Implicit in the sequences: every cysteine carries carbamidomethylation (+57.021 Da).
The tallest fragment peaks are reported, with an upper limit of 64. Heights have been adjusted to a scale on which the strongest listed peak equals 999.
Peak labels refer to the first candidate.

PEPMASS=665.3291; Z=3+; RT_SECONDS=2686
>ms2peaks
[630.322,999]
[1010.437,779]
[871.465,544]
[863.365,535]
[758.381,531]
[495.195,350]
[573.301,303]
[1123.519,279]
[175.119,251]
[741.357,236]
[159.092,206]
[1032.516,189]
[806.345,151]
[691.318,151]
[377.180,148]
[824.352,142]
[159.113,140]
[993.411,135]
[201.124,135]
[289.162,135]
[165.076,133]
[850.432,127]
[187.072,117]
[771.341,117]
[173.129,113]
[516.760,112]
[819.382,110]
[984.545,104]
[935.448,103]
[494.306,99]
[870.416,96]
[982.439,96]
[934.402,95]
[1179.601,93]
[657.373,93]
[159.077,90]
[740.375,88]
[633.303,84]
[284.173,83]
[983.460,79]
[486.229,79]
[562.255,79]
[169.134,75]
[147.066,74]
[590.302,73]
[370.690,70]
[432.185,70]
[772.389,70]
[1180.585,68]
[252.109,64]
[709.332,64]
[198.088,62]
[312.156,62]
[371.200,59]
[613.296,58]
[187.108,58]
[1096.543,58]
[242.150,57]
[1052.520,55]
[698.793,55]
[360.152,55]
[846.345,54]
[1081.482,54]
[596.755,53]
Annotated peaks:
ion	m/z
VS-CO internal	159.113
y1+	175.119
VS internal	187.108
LQ internal	242.150
b2+	252.109
PVD internal	312.156
y3-NH3+	360.152
y7-H2O++	370.690
y3+	377.180
b8++	432.185
b4+	495.195
y5+	573.301
y6-NH3+	613.296
y6+	630.322
b6+	691.318
y7-H2O+	740.375
y7-NH3+	741.357
y7+	758.381
b7+	806.345
b8-NH3+	846.345
b8+	863.365
y8+	871.465
a9+	982.439
y9+	984.545
b9-NH3+	993.411
b9+	1010.437
b10+	1123.519
Interpretation: HNNEPVDGFILQGPVSDR, confident
Mods: none; Formula: C86H132N26O29; Share of listed intensity explained: 64%; Backbone bonds with an ion: 12 of 17; Neutral mass: 1992.965 Da

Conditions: Biological source: Fusarium graminearum. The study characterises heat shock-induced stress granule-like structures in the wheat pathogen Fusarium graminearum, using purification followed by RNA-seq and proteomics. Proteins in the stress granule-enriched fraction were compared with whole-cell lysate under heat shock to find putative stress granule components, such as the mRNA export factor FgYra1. Experimental condition: extract: stress granule-enriched fraction. The proteins had been digested by trypsin. The spectra were recorded on Q Exactive.